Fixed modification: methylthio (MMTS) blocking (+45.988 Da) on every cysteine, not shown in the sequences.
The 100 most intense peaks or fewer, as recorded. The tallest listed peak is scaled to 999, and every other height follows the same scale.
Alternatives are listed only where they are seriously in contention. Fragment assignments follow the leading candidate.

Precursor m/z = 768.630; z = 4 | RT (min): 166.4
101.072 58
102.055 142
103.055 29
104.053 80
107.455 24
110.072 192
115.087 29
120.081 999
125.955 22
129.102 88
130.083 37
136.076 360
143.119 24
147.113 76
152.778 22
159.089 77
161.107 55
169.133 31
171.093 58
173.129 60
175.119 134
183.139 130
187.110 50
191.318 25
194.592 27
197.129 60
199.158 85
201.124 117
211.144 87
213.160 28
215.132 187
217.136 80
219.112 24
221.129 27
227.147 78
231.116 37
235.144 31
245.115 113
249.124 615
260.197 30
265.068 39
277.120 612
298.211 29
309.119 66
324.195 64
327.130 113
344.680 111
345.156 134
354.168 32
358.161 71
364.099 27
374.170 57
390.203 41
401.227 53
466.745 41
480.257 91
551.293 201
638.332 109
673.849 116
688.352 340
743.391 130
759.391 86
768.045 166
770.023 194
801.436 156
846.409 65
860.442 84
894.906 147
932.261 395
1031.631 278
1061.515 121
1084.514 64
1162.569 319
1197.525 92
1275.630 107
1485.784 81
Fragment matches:
102.055: immonium E
104.053: immonium M
110.072: immonium H
120.081: immonium F
136.076: immonium Y
175.119: y(1)
211.144: internal PL
249.124: a(2)
277.120: b(2)
344.680: y(6)^2+
358.161: internal LED
390.203: b(3)
401.227: y(7)^2+
466.745: y(8)^2+
480.257: y(4)
551.293: y(5)
638.332: y(11)^2+
688.352: y(6)
743.391: y(13)^2+
801.436: y(7)
1061.515: y(9)
1162.569: y(10)
1275.630: y(11)
1485.784: y(13)
Possible sequences: {"FELEDLNMRPDPEPLLTEMIHAAAYR": "fairly high, 90%"}
Molecular formula: C136H211N35O42S2 | Share of listed intensity explained: 56% | Cleavages seen: 12 of 25 | Neutral mass: 3070.491 Da

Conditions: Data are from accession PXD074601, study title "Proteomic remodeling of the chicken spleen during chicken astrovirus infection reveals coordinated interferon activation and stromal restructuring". The sample derives from Gallus gallus. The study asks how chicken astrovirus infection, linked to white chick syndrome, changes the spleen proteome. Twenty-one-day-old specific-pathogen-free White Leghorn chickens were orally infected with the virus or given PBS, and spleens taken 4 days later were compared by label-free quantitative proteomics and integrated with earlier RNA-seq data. The sample: strain: specific-pathogen-free White Leghorn; material: spleen; time: 4 days post-infection. Enzyme: trypsin. Acquisition instrument: Q Exactive.